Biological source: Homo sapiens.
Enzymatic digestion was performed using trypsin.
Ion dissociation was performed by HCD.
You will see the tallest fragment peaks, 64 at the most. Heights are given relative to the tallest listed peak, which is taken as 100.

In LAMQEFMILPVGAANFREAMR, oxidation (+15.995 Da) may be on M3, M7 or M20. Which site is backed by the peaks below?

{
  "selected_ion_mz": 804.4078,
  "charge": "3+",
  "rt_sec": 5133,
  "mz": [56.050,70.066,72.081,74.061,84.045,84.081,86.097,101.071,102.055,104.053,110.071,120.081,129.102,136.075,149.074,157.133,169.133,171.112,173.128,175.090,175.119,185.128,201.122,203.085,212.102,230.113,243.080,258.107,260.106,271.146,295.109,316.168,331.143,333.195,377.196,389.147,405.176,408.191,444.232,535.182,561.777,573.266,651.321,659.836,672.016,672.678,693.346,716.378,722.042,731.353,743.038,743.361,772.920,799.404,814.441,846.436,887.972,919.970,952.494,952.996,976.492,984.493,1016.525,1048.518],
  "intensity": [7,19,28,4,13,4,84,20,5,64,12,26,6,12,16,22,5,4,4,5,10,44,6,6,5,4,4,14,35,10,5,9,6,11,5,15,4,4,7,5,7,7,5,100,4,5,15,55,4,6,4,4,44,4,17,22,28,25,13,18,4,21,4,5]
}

The location is M7: LAMQEFM(ox)ILPVGAANFREAMR. Looking at y15^2+ at 846.436, y16^2+ at 919.970 and y17^2+ at 984.493, the match is with M7, not with M3. y12^2+ at 659.836, y13^2+ at 716.378 and y14^2+ at 772.920 can be explained by M7 but not by M20.

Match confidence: 99%
Labelled peaks:
ion	m/z
y1	175.119
y3	377.196
y10^2+	561.777
y12^2+	659.836
y13^2+	716.378
y14^2+	772.920
y15^2+	846.436
y16^2+	919.970
y17^2+	984.493
y18^2+	1048.518
b2	185.128
b3	316.168
b5	573.266
y12-17^2+	651.321
y15-64^2+	814.441
y16-64^2+	887.972
y17-64^2+	952.494
y18-64^2+	1016.525
a2	157.133
int(AM-28)	175.090
int(AM)	203.085
int(QE-28)	230.113
int(QE)	258.107
int(MQ)	260.106
int(FM(ox))	295.109
int(AMQ)	331.143
int(MQE)	389.147
int(QEF)	405.176
int(FM(ox)I)	408.191
imm(P)	70.066
imm(V)	72.081
imm(E-18)	84.045
imm(L/I)	86.097
imm(Q)	101.071
imm(E)	102.055
imm(M)	104.053
imm(F)	120.081
y17-64^2+ isotope	952.996